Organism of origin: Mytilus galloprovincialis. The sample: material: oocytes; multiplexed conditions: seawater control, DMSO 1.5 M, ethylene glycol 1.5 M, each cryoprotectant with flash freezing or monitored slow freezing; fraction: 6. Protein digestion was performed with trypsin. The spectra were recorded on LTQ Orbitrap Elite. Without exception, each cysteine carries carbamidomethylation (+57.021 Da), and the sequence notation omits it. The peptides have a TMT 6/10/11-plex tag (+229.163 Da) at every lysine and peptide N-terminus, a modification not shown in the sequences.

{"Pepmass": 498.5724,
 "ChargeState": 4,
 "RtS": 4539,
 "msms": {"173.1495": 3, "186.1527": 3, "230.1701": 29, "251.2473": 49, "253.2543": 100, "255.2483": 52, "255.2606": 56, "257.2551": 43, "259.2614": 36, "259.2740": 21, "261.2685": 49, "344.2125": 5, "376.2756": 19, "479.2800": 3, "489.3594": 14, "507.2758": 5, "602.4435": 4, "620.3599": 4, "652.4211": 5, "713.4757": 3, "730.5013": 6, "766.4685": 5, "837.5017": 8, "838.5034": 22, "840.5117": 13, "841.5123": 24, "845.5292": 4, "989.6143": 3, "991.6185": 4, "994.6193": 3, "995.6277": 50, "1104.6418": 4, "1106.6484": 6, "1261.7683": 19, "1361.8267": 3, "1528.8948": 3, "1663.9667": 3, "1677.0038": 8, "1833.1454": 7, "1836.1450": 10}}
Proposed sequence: SKKDDQLLK
Reliability: fairly high, 90%
Modified residues: only the fixed ones
Intensity explained: 14%
Organism: Mytilus galloprovincialis
Measured neutral mass: 1990.260 Da
Order not shown by the fragments: S1-D4
Peak assignments: {"y1 +K": 376.2756, "y2 +L": 489.3594, "y3 +L": 602.4435, "y4 +Q": 730.5013, "y5 +D": 845.5292, "b5": 1261.7683, "y4-NH3": 713.4757, "whole tag": 230.1701}